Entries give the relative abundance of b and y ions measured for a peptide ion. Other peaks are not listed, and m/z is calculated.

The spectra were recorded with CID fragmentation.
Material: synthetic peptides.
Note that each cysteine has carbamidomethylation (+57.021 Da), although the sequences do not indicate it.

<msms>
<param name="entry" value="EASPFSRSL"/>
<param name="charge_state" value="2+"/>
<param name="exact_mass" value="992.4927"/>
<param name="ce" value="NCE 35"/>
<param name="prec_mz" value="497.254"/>
<mz_array>201.087 219.134 288.119 305.171 353.698 375.235 388.190 397.214 431.706 432.732 462.267 609.336 706.388 775.373 793.420 862.405</mz_array>
<intensity_array>0.040 0.070 0.080 0.010 1.000 0.140 0.270 0.440 0.050 0.040 0.410 0.100 0.360 0.020 0.120 0.010</intensity_array>
<ann>"b2" "y2" "b3" "y5(2+)" "y6(2+)" "y3" "b7(2+)" "y7(2+)" "b8(2+)" "y8(2+)" "y4" "y5" "y6" "b7" "y7" "b8"</ann>
</msms>

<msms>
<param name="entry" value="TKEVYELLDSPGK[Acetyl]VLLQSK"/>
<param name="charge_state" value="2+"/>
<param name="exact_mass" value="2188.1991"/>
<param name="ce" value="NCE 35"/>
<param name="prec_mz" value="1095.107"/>
<mz_array>359.193 362.203 458.261 475.287 549.830 588.372 607.343 621.324 638.327 663.885 666.838 687.440 720.427 750.367 801.425 857.545 857.967 863.451 866.480 914.567 916.014 976.535 978.538 980.536 1011.620 1022.054 1044.583 1098.652 1178.594 1213.679 1275.647 1326.763 1332.668 1439.847 1502.774 1568.889 1601.842 1714.926 1731.953 1828.010 1831.021 1956.069 1960.064</mz_array>
<intensity_array>0.040 0.030 0.060 0.180 0.020 0.270 0.020 0.070 0.020 0.040 0.030 0.200 0.030 0.230 0.030 0.140 0.230 0.410 0.050 0.230 0.020 0.730 0.110 0.460 0.990 0.120 0.060 0.120 0.460 1.000 0.030 0.620 0.030 0.450 0.210 0.290 0.230 0.200 0.200 0.210 0.040 0.060 0.040</intensity_array>
<ann>"b3" "y3" "b4" "y4" "y10(2+)" "y5" "y11(2+)" "b5" "b11(2+)" "y12(2+)" "b12(2+)" "y6" "y13(2+)" "b6" "b14(2+)" "y7" "b15(2+)" "b7" "y15(2+)" "y8" "y16(2+)" "b8" "b17(2+)" "y17(2+)" "y9" "b18(2+)" "y18(2+)" "y10" "b10" "y11" "b11" "y12" "b12" "y13" "b13" "y14" "b14" "b15" "y15" "b16" "y16" "b17" "y17"</ann>
</msms>

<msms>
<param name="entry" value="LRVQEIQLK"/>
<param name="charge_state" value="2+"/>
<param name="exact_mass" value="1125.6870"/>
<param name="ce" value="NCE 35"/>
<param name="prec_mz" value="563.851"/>
<mz_array>260.197 270.192 313.685 369.261 370.227 388.255 434.256 490.798 497.319 501.340 507.309 626.362 630.382 739.446 758.441 857.509 867.505 980.589</mz_array>
<intensity_array>0.230 0.070 0.020 0.030 0.170 0.050 0.120 0.080 0.120 0.460 0.020 0.620 0.070 0.450 0.040 0.150 1.000 0.690</intensity_array>
<ann>"y2" "b2" "b5(2+)" "b3" "b6(2+)" "y3" "b7(2+)" "b8(2+)" "b4" "y4" "y8(2+)" "b5" "y5" "b6" "y6" "y7" "b7" "b8"</ann>
</msms>

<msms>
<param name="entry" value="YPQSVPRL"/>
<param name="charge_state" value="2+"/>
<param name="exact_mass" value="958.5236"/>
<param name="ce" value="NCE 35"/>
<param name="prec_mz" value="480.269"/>
<mz_array>261.123 288.203 350.211 385.256 389.182 398.737 414.722 484.324 571.356 575.282 699.415 796.468 828.436</mz_array>
<intensity_array>0.080 0.030 0.070 0.250 0.090 1.000 0.080 0.020 0.300 0.040 0.280 0.020 0.010</intensity_array>
<ann>"b2" "y2" "y6(2+)" "y3" "b3" "y7(2+)" "b7(2+)" "y4" "y5" "b5" "y6" "y7" "b7"</ann>
</msms>

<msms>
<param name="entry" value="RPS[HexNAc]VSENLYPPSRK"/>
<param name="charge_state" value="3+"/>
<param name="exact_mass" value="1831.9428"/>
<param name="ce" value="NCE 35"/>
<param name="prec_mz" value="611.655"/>
<mz_array>244.153 292.679 374.211 487.299 544.273 584.352 595.812 625.307 747.415 790.402 843.926 859.416 860.499 973.458 974.542 1086.543 1249.606</mz_array>
<intensity_array>0.010 0.200 0.070 0.190 0.200 1.000 0.010 0.020 0.150 0.010 0.010 0.020 0.020 0.110 0.050 0.270 0.090</intensity_array>
<ann>"y4(2+)" "y5(2+)" "y6(2+)" "y4" "b3" "y5" "y10(2+)" "b9(2+)" "y6" "y12(2+)" "b13(2+)" "b6" "y7" "b7" "y8" "b8" "b9"</ann>
</msms>

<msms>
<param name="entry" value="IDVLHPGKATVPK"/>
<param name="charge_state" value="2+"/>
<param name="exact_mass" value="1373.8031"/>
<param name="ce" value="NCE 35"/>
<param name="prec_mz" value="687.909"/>
<mz_array>229.118 244.166 322.211 328.187 343.234 350.721 399.248 430.753 441.271 444.282 466.272 467.777 515.319 516.795 524.319 566.330 573.853 578.330 614.856 631.367 643.414 675.382 700.435 732.404 797.488 860.499 931.536 934.547 1032.584 1047.631 1131.652 1146.699 1228.705</mz_array>
<intensity_array>0.060 0.254 0.030 0.119 0.075 0.045 0.045 0.030 0.075 0.119 0.045 0.075 0.149 0.060 0.119 0.119 0.537 0.492 0.224 0.209 0.269 0.119 0.075 0.119 1.000 0.149 0.045 0.239 0.060 0.045 0.702 0.030 0.134</intensity_array>
<ann>"b2" "y2" "y6(2+)" "b3" "y3" "y7(2+)" "y8(2+)" "b8(2+)" "b4" "y4" "b9(2+)" "y9(2+)" "y5" "b10(2+)" "y10(2+)" "b11(2+)" "y11(2+)" "b5" "b12(2+)" "y12(2+)" "y6" "b6" "y7" "b7" "y8" "b8" "b9" "y9" "b10" "y10" "b11" "y11" "b12"</ann>
</msms>

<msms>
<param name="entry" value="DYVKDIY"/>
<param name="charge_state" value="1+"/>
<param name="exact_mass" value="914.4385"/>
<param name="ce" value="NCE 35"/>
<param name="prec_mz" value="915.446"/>
<mz_array>279.098 378.166 506.261 538.287 621.288 637.356 734.372 800.419</mz_array>
<intensity_array>0.040 0.080 0.060 0.150 0.310 0.080 1.000 0.080</intensity_array>
<ann>"b2" "b3" "b4" "y4" "b5" "y5" "b6" "y6"</ann>
</msms>

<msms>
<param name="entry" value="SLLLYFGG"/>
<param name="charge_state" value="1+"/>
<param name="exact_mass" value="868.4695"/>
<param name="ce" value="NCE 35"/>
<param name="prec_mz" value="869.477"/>
<mz_array>280.129 314.207 427.292 443.193 556.277 590.355 669.361 737.423 794.445</mz_array>
<intensity_array>0.010 0.050 0.110 0.100 0.100 0.420 0.110 1.000 0.490</intensity_array>
<ann>"y3" "b3" "b4" "y4" "y5" "b5" "y6" "b6" "b7"</ann>
</msms>

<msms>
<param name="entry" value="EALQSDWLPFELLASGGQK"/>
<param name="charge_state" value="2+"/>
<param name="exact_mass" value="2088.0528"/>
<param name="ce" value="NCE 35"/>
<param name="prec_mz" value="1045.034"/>
<mz_array>389.214 442.230 476.246 525.285 529.262 547.283 573.811 630.353 644.289 660.367 723.393 773.452 780.906 824.422 830.368 888.452 902.494 943.452 944.994 980.512 1146.615 1187.573 1259.699 1316.616 1429.700 1445.779 1542.784 1560.806 1613.821 1647.838 1700.853 1757.875</mz_array>
<intensity_array>0.040 0.020 0.080 0.020 0.020 0.090 0.030 0.040 0.040 0.060 0.020 0.060 0.020 0.030 0.110 0.070 0.060 0.300 0.130 0.090 1.000 0.050 0.240 0.020 0.040 0.130 0.050 0.050 0.040 0.110 0.020 0.010</intensity_array>
<ann>"y4" "b4" "y5" "y10(2+)" "b5" "y6" "y11(2+)" "y12(2+)" "b6" "y7" "y13(2+)" "y8" "y14(2+)" "y15(2+)" "b7" "y16(2+)" "y9" "b8" "y17(2+)" "y18(2+)" "y11" "b10" "y12" "b11" "b12" "y13" "b13" "y14" "b14" "y15" "b15" "b16"</ann>
</msms>

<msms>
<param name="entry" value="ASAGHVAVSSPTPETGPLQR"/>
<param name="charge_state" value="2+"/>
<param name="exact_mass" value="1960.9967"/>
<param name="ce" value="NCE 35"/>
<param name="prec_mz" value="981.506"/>
<mz_array>424.194 434.220 513.314 523.262 533.270 570.336 594.299 671.383 693.368 720.378 780.400 800.426 838.442 867.432 897.479 902.471 945.987 964.485 998.527 1065.532 1095.579 1182.611 1269.643 1291.628 1368.712 1392.675 1439.749 1449.697 1538.817 1659.834 1787.892</mz_array>
<intensity_array>0.110 0.020 0.030 0.290 0.010 0.060 0.290 0.140 0.490 0.040 0.210 0.010 0.100 0.270 0.380 0.060 0.020 0.030 0.040 0.160 0.840 0.460 1.000 0.090 0.360 0.050 0.610 0.020 0.140 0.020 0.050</intensity_array>
<ann>"b5" "b10(2+)" "y4" "b6" "b12(2+)" "y5" "b7" "y6" "b8" "y14(2+)" "b9" "y7" "y16(2+)" "b10" "y8" "y18(2+)" "y19(2+)" "b11" "y9" "b12" "y10" "y11" "y12" "b14" "y13" "b15" "y14" "b16" "y15" "b18" "b19"</ann>
</msms>

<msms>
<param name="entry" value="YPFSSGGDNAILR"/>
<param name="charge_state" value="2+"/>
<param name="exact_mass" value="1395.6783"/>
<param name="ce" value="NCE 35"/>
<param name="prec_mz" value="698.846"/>
<mz_array>261.123 288.203 401.287 408.192 451.738 472.324 495.224 568.788 582.256 586.367 617.315 639.277 701.394 758.416 811.326 815.437 902.469 925.369 989.501 996.406 1109.490 1136.569 1222.574 1233.622</mz_array>
<intensity_array>0.100 0.060 0.070 0.120 0.020 0.050 0.110 0.110 0.050 0.320 1.000 0.030 0.010 0.200 0.150 0.600 0.700 0.010 0.960 0.020 0.040 0.580 0.040 0.030</intensity_array>
<ann>"b2" "y2" "y3" "b3" "y9(2+)" "y4" "b4" "y11(2+)" "b5" "y5" "y12(2+)" "b6" "y6" "y7" "b8" "y8" "y9" "b9" "y10" "b10" "b11" "y11" "b12" "y12"</ann>
</msms>

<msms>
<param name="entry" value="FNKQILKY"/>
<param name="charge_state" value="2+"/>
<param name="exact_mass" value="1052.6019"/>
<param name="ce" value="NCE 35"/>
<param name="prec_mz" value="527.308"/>
<mz_array>182.081 310.176 372.724 390.214 423.260 436.771 453.774 518.272 536.344 631.356 664.403 744.440 872.535</mz_array>
<intensity_array>0.653 1.000 0.010 0.296 0.398 0.786 0.020 0.653 0.235 0.122 0.398 0.745 0.663</intensity_array>
<ann>"y1" "y2" "b6(2+)" "b3" "y3" "b7(2+)" "y7(2+)" "b4" "y4" "b5" "y5" "b6" "b7"</ann>
</msms>